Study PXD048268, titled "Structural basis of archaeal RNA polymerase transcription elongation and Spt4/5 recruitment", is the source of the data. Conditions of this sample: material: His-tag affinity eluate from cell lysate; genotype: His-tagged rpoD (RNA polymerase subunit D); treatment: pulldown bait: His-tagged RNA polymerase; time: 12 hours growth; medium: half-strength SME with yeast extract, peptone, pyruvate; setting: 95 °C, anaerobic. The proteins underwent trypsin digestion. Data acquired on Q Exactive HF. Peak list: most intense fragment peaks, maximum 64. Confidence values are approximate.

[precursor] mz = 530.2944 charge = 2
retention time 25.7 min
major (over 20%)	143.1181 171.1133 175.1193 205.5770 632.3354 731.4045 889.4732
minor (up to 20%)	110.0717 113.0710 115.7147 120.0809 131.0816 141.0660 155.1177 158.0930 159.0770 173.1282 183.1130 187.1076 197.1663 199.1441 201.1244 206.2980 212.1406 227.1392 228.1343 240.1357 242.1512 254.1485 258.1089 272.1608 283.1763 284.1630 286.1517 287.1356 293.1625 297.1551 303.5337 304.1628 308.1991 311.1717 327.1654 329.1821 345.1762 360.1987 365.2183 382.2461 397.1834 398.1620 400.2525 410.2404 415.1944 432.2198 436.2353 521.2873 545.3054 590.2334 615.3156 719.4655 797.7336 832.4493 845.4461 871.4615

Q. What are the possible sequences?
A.
1) GLGTVSLQER: 0.99

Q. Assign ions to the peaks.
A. internal GT-CO 131.08, internal GT-H2O 141.07, a2 143.12, y1-NH3 158.09, internal GT 159.08, b2 171.11, internal TV-CO 173.13, y1 175.12, internal TV-H2O 183.11, internal VS 187.11, internal TV 201.12, b3 228.13, internal LQ 242.15, internal LGT-H2O 254.15, internal QE 258.11, internal LGT 272.16, y2-H2O 286.15, y2-NH3 287.14, y2 304.16, b4-H2O 311.17, b4 329.18, internal GTVS 345.18, b5-H2O 410.24, y3-NH3 415.19, y3 432.22, y8-H2O++ 436.24, precursor-H2O++ 521.29, y4 545.31, y5-NH3 615.32, y5 632.34, y6 731.40, y7 832.45, y8-H2O 871.46, y8 889.47

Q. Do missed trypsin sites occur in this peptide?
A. Zero.

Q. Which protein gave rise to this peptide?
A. DNA-directed RNA polymerase subunit beta (PF1564, Q8U0M3), residues 821 to 830.

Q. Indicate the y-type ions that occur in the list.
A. y1, y2, y3, y4, y5, y6, y7 and y8.